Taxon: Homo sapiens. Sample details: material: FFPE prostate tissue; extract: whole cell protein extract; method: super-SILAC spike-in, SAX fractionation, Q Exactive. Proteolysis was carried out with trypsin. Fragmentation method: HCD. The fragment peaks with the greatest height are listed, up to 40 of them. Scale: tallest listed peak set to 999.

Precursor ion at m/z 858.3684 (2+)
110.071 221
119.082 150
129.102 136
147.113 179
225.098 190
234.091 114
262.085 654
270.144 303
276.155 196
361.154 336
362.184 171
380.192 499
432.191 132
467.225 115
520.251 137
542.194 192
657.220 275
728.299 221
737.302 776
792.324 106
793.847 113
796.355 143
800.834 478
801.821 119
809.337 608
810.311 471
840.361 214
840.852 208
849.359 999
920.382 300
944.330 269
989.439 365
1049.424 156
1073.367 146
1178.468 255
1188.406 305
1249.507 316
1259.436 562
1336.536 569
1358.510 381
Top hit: ELHSAEEGAEEEEEK - high
Molecular formula: C69H106N18O33 | Theoretical neutral mass: 1714.7170 Da | Mass error: +3.1 ppm | Intensity explained: 47% | From protein: Dystrobrevin beta (DTNB, O60941) | Protein positions: 605-619 | Taxon: Homo sapiens | Residues the ladder does not order: G8-A9
Explained peaks:
110.07	Imm-H
129.10	y1-H2O
147.11	y1
225.10	internal-HS
276.16	y2
362.18	b3-H2O
380.19	b3
467.23	b4
520.25	b5-H2O
728.30	y13-H2O^2
737.30	y13^2
792.32	y6
793.85	y14^2
849.36	p-H2O^2
920.38	y8
1049.42	y9
1178.47	y10
1249.51	y11
1336.54	y12